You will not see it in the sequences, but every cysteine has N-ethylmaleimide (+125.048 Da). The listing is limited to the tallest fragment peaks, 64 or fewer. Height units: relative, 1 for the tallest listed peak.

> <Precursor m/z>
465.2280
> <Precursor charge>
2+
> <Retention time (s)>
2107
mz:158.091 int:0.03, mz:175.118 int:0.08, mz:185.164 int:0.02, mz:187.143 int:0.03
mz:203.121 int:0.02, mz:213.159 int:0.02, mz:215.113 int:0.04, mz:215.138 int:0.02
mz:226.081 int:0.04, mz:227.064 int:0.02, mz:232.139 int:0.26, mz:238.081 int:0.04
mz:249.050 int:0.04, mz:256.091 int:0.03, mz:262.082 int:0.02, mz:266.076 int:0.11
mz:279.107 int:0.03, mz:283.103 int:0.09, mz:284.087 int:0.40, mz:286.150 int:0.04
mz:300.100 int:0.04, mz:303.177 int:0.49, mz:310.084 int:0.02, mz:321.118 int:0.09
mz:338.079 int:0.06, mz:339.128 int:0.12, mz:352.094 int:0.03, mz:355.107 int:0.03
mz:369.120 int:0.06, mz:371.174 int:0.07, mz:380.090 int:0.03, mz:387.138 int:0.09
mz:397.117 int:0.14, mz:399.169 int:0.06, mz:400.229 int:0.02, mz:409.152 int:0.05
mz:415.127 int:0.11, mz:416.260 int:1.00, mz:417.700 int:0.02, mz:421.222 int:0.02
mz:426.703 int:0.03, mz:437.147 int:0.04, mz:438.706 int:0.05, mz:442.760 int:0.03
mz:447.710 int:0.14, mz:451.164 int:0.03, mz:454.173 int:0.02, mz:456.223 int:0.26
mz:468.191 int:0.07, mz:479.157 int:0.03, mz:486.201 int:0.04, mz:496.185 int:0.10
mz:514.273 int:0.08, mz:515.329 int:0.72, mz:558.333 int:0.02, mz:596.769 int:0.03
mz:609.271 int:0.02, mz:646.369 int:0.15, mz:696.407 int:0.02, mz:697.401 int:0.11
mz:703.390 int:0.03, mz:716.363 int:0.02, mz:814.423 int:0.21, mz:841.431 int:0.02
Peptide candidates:
  DQ(-nh3)GMVLAGR [70%]
Explained peaks:
* 175.118 = y1 +R
* 232.139 = y2 +G
* 303.177 = y3 +A
* 416.260 = y4 +L
* 515.329 = y5 +V
* 646.369 = y6 +M
* 703.390 = y7 +G
* 814.423 = y8 +Q(-nh3)
* 227.064 = b2 +DQ(-nh3)
* 284.087 = b3 +G
* 415.127 = b4 +M
* 158.091 = y1-NH3
* 215.113 = y2-NH3
* 286.150 = y3-NH3
* 266.076 = b3-H2O
* 397.117 = b4-H2O
* 496.185 = b5-H2O
* 609.271 = b6-H2O
* 256.091 = a3
* 456.223 = precursor-H2O++
* 185.164 = internal VL-CO
* 213.159 = internal VL
* 300.100 = internal Q(-nh3)GM
* 399.169 = internal Q(-nh3)GMV

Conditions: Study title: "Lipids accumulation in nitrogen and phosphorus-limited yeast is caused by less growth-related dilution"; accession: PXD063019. Organisms in this study: Yarrowia lipolytica and Rhodotorula toruloides. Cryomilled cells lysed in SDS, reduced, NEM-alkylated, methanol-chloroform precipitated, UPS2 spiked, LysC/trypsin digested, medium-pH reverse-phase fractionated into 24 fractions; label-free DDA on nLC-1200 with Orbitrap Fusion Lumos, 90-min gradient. Recorded for this sample: strain: IFO0880; material: cells; method: label-free data-dependent acquisition, Orbitrap Fusion Lumos. The digestion used trypsin. Fragmentation was done with HCD.